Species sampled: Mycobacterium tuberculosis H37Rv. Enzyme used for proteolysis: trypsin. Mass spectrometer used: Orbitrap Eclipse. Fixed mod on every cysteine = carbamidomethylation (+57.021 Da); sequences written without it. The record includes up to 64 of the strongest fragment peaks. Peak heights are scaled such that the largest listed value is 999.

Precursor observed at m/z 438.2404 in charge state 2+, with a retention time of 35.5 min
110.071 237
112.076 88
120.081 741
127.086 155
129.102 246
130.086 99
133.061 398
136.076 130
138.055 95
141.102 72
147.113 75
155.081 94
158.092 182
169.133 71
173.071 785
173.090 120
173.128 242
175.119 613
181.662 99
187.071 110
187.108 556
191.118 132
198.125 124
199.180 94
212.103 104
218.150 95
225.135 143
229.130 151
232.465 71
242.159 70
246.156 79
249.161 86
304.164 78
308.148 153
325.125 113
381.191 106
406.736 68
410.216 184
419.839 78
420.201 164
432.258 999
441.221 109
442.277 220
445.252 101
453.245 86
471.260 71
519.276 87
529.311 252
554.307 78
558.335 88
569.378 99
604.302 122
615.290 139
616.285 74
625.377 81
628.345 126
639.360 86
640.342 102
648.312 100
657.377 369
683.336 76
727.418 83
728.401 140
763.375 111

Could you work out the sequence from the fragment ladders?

Neutral mass 874.466 Da (precursor m/z 438.2404, 2+).

In the y series, reading runs from the C-terminus and begins at water plus a proton (19.018):
y1 175.119: +156.101 = R
y2 246.156: +71.037 = A
y4 442.277: +196.121 = a gap, perhaps P + V
y5 529.311: +87.034 = S
y6 657.377: +128.066 = Q
y7 728.401: +71.024 = A
Intact peptide (MH+) less the final y ion: 147.07 = F

Result: FAQS[196.121]AR, incomplete where a mass is shown.

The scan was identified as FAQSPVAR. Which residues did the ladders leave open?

PV accounts for the 196.121 gap (calc. 196.121).
Peptide mass: 874.466 Da (calculated).

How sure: very high
Marked peaks:
120.081,F immonium
158.092,y1-NH3
175.119,y1
191.118,a2
229.130,y2-NH3
246.156,y2
442.277,y4
529.311,y5
639.360,y6-H2O
640.342,y6-NH3
657.377,y6
728.401,y7